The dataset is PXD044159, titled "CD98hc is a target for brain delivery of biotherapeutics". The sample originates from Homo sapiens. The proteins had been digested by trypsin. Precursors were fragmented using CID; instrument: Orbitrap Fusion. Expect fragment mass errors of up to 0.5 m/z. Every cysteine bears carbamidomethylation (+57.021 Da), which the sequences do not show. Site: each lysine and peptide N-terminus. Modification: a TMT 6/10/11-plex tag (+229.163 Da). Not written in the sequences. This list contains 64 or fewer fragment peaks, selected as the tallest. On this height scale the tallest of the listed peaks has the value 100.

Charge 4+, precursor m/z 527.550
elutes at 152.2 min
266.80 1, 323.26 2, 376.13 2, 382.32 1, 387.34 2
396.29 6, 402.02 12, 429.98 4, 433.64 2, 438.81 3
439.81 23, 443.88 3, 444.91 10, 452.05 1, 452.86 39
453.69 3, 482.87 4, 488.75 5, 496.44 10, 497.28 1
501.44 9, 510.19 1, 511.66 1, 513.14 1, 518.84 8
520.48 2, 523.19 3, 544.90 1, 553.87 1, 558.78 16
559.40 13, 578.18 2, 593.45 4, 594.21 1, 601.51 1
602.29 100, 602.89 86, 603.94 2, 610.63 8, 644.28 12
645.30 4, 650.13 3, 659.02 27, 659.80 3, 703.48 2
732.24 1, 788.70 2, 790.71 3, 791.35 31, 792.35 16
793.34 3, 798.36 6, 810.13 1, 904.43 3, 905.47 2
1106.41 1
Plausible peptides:
- IGEDFISDLDQLRK | secure
Bond coverage: 6 of 13
Observed mass: 2106.171 Da
Fragment matches:
m/z 387.34: y4++
m/z 402.02: y8+++
m/z 439.81: y9+++
m/z 444.91: y5++
m/z 452.86: b6++
m/z 488.75: y10+++
m/z 496.44: b7++
m/z 501.44: y6++ or a3
m/z 523.19: prec-H2O++++
m/z 558.78: y7++
m/z 593.45: y8-H2O++
m/z 602.29: y8++
m/z 610.63: b9++
m/z 644.28: b4
m/z 659.02: y9++ or b10-H2O++
m/z 791.35: b5
m/z 792.35: b5 M+1
m/z 904.43: b6
m/z 905.47: b6 M+1